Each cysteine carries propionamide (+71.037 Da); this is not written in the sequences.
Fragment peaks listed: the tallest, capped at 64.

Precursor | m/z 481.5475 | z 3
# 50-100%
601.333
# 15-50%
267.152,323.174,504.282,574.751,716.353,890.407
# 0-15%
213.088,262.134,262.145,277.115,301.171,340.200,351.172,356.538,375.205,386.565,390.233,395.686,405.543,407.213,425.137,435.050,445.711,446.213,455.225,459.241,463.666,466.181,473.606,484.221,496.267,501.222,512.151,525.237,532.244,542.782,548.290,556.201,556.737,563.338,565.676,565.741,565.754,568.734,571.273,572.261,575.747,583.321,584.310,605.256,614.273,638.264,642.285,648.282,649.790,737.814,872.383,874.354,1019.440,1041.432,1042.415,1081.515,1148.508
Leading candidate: FFEECDPNKDK, 99%
Precursor mass error: +1.6 ppm; Species: Homo sapiens; Observed mass: 1441.621 Da
Assignments:
mz,ion
601.333,y5
890.407,y7
267.152,a2
716.353,y6
574.751,y9²⁺
504.282,y4
390.233,y3
584.310,y5-NH3
648.282,y10²⁺
340.200,int. PNK
1019.440,y8
565.741,y9-H2O²⁺
1148.508,y9
501.222,y8-H2O²⁺
213.088,int. DP
262.145,y2
446.213,y7²⁺ M+1
445.711,y7²⁺
455.225,int. DPNK
583.321,y5-H2O
301.171,y5²⁺
872.383,y7-H2O

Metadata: Sample origin: Homo sapiens. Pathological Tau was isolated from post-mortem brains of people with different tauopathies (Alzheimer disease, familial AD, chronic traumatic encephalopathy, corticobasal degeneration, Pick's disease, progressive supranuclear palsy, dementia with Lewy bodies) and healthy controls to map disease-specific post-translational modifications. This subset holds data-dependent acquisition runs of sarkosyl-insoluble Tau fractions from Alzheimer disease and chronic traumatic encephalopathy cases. The sample: material: cerebral cortex; clinical group: chronic traumatic encephalopathy; extract: sarkosyl-insoluble fraction. Digestion enzyme: trypsin. MS/MS acquired on timsTOF Pro.